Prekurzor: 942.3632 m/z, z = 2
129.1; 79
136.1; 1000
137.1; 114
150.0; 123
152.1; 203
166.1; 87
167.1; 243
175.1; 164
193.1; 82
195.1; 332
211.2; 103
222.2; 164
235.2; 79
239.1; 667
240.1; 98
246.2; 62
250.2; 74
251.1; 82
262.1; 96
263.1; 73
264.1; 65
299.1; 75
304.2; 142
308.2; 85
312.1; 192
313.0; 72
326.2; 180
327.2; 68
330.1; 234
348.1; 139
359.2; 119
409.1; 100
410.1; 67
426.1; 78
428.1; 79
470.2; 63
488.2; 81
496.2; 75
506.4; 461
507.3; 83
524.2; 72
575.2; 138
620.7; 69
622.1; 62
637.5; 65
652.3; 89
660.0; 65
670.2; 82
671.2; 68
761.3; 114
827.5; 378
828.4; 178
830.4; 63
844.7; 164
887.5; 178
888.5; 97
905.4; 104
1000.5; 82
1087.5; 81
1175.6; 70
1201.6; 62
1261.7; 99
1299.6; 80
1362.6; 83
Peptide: THSTSSS(ph)IGSGES(ph)PFSR (30%) or THSTS(ph)SSIGSGES(ph)PFSR (20%) or THST(ph)SSSIGSGES(ph)PFSR (20%) or THSTSS(ph)SIGSGES(ph)PFSR (15%)
Too few site-determining ions to place the modification firmly.
Observed mass: 1882.712 Da
Labelled peaks under the best match:
129.1; 79 ?
136.1; 1000 ?
137.1; 114 ?
150.0; 123 ?
152.1; 203 ?
166.1; 87 ?
167.1; 243 ?
175.1; 164 y1
193.1; 82 ?
195.1; 332 ?
211.2; 103 a2
222.2; 164 ?
235.2; 79 ?
239.1; 667 b2
240.1; 98 ?
246.2; 62 ?
250.2; 74 ?
251.1; 82 ?
262.1; 96 y2
263.1; 73 ?
264.1; 65 ?
299.1; 75 ?
304.2; 142 ?
308.2; 85 b3-H2O
312.1; 192 ?
313.0; 72 ?
326.2; 180 b3
327.2; 68 ?
330.1; 234 ?
348.1; 139 ?
359.2; 119 ?
409.1; 100 y3 or b4-H2O
410.1; 67 ?
426.1; 78 ?
428.1; 79 ?
470.2; 63 ?
488.2; 81 y4-H2O
496.2; 75 b5-H2O
506.4; 461 y4
507.3; 83 y4 iso1
524.2; 72 ?
575.2; 138 y5-H3PO4
620.7; 69 ?
622.1; 62 ?
637.5; 65 ?
652.3; 89 ?
660.0; 65 ?
670.2; 82 b7-H3PO4
671.2; 68 ?
761.3; 114 y7-H3PO4
827.5; 378 ?
828.4; 178 ?
830.4; 63 ?
844.7; 164 ?
887.5; 178 ?
888.5; 97 ?
905.4; 104 y9-H3PO4
1000.5; 82 ?
1087.5; 81 ?
1175.6; 70 ?
1201.6; 62 ?
1261.7; 99 ?
1299.6; 80 ?
1362.6; 83 ?

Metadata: organism=Mus musculus. Run on Orbitrap Fusion Lumos. The fragment scans are low resolution (about ±0.5 m/z).